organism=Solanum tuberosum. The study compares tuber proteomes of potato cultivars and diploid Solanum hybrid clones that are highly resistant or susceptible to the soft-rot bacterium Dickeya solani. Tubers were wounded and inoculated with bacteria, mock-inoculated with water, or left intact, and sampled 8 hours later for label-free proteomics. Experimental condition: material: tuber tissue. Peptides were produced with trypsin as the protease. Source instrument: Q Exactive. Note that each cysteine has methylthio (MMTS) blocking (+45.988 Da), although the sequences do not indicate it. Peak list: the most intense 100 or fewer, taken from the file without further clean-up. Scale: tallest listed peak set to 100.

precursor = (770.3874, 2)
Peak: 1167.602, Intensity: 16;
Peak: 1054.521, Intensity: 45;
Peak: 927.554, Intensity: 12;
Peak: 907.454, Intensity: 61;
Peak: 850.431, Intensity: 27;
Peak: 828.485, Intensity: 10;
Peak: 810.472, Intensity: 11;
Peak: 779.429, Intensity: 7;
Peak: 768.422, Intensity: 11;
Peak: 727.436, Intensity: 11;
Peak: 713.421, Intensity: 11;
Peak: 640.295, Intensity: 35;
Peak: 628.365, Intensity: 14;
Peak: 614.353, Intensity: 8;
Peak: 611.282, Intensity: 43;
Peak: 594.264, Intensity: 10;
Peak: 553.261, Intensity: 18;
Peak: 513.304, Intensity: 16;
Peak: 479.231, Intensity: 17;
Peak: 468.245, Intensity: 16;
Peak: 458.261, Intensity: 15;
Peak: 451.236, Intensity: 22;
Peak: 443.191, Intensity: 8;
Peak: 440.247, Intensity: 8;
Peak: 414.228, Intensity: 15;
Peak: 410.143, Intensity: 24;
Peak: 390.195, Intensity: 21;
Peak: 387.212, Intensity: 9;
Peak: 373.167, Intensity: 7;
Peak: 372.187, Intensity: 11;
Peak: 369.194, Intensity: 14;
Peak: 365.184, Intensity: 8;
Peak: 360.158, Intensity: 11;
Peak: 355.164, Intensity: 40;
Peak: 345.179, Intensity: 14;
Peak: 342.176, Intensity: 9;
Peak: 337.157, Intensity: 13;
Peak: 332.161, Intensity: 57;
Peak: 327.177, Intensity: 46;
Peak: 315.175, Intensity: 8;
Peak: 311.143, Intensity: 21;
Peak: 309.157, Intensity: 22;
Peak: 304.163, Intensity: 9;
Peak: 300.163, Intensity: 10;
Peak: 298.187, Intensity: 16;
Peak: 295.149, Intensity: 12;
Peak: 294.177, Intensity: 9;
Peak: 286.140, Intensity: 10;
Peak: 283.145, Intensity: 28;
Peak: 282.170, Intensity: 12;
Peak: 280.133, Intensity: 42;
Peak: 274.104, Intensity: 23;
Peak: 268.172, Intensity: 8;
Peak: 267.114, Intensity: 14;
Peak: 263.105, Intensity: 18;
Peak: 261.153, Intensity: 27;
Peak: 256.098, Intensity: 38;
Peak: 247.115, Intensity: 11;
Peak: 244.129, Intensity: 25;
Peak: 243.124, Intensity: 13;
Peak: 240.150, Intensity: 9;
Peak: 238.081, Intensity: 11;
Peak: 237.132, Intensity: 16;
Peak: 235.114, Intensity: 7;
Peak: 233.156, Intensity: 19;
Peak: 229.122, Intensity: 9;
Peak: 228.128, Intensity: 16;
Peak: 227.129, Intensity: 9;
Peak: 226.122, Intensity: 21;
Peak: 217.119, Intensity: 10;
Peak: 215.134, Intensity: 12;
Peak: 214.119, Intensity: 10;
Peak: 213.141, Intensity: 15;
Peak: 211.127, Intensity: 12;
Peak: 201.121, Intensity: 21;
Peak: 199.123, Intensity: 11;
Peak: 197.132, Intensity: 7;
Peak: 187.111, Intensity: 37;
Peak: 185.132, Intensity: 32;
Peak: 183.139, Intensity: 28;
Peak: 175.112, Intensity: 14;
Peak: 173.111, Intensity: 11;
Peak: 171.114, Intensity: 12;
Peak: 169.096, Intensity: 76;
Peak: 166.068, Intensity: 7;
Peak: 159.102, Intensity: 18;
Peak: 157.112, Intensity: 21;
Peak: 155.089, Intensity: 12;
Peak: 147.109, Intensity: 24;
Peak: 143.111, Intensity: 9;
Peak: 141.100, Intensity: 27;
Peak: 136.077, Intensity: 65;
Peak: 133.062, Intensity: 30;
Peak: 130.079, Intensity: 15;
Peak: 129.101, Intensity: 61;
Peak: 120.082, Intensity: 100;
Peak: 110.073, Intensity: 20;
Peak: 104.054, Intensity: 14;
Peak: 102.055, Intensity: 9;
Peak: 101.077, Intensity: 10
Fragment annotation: y3 +GGK at 261.153; y4 +E at 390.195; y5 +Y at 553.261; y6 +S at 640.295; y8 +PI at 850.431; y9 +G at 907.454; y10 +F at 1054.521; y11 +L at 1167.602; b3 +EGS at 274.104; b4 +V at 373.167; y1-H2O at 129.101; y2-NH3 at 187.111; y3-NH3 at 244.129; y4-H2O at 372.187; b4-H2O at 355.164; b5-H2O at 468.245; a1 at 102.055; a4 at 345.179; immonium F at 120.082; immonium Y at 136.077
Top hit: EGSVLFGPISYEGGK
Estimated confidence: high
Elemental formula: C70H106N16O23 | Precursor error: -0.9 ppm | Matched intensity: 33% | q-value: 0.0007 | Species: Solanum tuberosum